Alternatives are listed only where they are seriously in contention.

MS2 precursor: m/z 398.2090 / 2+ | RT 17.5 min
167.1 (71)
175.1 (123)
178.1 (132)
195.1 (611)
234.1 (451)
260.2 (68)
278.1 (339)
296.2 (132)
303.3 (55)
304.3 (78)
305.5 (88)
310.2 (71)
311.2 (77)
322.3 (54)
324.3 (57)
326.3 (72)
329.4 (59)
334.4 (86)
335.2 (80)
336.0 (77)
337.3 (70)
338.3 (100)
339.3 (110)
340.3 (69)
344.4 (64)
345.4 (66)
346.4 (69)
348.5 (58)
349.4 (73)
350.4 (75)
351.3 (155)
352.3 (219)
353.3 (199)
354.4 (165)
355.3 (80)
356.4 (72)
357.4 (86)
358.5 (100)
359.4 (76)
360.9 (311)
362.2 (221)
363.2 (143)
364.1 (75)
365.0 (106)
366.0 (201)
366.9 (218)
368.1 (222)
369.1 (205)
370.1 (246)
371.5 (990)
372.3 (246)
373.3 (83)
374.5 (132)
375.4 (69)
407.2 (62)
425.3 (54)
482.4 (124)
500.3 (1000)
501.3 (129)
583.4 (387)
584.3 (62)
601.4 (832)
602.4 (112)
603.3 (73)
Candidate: GHTEPVR
P(correct): 0.99
Mods: none
Calculated monoisotopic mass: 794.4035 Da
Precursor error: -0.1 ppm
Source protein: Uncharacterized protein (TCDM_06615, V5BKT2)
Location: 416-422
Measured neutral mass: 794.403 Da
Annotation:
175.1,y1 +R
500.3,y4 +EPV
601.4,y5 +T
195.1,b2 +GH
296.2,b3 +T
425.3,b4 +E
482.4,y4-H2O
278.1,b3-H2O
407.2,b4-H2O
167.1,a2
501.3,y4+i
602.4,y5+i

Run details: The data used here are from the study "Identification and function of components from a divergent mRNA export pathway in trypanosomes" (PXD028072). The sample under study is from Trypanosoma cruzi Dm28c. Recorded for this sample: strain: Dm28c; treatment: pull-down bait TcSub2. Enzymatic digestion was performed using trypsin. Measurements were performed with LTQ Orbitrap XL ETD as the instrument. Fragment tolerance: 0.5 m/z.